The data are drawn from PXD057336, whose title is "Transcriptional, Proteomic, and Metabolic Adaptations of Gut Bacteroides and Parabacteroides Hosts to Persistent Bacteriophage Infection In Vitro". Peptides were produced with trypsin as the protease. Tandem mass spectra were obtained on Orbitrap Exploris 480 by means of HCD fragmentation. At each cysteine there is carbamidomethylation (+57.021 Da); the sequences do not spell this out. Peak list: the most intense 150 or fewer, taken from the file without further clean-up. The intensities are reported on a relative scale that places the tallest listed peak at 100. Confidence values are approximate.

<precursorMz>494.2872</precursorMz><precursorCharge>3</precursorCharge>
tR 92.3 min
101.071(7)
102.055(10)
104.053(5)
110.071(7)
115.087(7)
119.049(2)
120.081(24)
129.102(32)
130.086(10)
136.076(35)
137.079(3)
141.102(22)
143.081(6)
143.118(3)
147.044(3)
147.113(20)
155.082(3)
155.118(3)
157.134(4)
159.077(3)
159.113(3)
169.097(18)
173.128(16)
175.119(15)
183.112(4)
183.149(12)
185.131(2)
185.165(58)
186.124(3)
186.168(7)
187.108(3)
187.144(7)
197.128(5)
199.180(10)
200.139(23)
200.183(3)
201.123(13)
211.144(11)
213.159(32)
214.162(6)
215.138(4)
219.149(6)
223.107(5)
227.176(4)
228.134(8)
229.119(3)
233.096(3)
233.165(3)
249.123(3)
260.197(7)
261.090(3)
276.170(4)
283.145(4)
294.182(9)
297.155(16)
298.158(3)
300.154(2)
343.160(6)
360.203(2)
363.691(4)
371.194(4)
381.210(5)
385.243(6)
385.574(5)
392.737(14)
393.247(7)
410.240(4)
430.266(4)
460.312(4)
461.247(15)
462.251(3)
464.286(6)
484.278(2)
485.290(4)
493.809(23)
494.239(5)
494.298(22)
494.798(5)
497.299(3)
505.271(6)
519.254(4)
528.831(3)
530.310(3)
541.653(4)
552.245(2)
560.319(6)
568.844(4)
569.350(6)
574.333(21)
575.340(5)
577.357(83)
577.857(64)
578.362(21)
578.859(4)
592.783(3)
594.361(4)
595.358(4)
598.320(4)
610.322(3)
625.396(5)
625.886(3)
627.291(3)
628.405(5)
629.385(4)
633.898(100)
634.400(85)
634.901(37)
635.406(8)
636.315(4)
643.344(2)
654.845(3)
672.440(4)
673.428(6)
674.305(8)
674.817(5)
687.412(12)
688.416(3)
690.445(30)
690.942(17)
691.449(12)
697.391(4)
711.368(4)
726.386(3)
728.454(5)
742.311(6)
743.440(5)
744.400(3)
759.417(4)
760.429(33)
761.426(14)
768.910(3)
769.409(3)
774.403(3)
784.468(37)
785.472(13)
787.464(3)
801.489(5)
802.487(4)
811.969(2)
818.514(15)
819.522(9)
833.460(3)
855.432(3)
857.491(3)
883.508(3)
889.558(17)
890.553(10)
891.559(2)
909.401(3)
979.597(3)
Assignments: 175.12 y1 +R; 360.20 y3 +NA; 461.25 y4 +T; 574.33 y5 +I; 687.41 y6 +L; 784.47 y7 +P; 392.74 y7^2+; 143.08 b2 +AA; 371.19 b4 +ID; 484.28 b5 +L; 598.32 b6 +N; 697.39 b7 +V; 115.09 a2; 462.25 y4 M+1; 575.34 y5 M+1; 688.42 y6 M+1; 785.47 y7 M+1
Best candidate: AAIDLNVPLITNAR
Match confidence: high, 90%
Precursor mass error: -0.8 ppm; Intensity explained: 11%; Cleavages seen: 10 of 13; Precursor neutral mass: 1479.840 Da